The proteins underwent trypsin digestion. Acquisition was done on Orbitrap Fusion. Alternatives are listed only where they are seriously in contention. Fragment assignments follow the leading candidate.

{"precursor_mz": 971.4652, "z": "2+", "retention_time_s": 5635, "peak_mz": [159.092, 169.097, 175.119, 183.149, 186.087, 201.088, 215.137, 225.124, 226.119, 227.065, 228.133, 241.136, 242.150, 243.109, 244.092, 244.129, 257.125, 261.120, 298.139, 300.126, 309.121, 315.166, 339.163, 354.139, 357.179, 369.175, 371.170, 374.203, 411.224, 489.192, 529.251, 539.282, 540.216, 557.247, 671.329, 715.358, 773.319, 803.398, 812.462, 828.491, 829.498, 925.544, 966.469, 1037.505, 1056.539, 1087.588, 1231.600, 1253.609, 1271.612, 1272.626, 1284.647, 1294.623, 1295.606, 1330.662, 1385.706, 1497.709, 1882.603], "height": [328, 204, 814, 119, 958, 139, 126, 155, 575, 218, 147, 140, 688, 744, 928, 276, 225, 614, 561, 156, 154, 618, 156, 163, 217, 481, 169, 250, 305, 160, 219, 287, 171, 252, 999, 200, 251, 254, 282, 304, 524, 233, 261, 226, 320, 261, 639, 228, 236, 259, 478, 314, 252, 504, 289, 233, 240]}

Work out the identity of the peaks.
261.120 y2 | 374.203 y3 | 671.329 y6 | 1056.539 y10 | 1284.647 y12 | 1385.706 y13 | 186.087 b2 | 257.125 b3 | 371.170 b4 | 557.247 b5 | 773.319 b7 | 1271.612 b12 | 243.109 y2-H2O | 244.092 y2-NH3 | 357.179 y3-NH3 | 354.139 b4-NH3 | 540.216 b5-NH3 | 1253.609 b12-H2O | 529.251 a5 | 298.139 internal-PAE | 315.166 internal-ADK | 369.175 internal-APAE | 411.224 internal-PAEL | 539.282 internal-PAELQ | 159.092 imm. W | 1272.626 b12 isotope

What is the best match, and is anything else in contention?
- ANANWTDIADKAPAELQN, 0.99

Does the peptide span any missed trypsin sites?
Yes: after K11 (1 in all).

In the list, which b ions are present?
b2, b3, b4, b5, b7 and b12.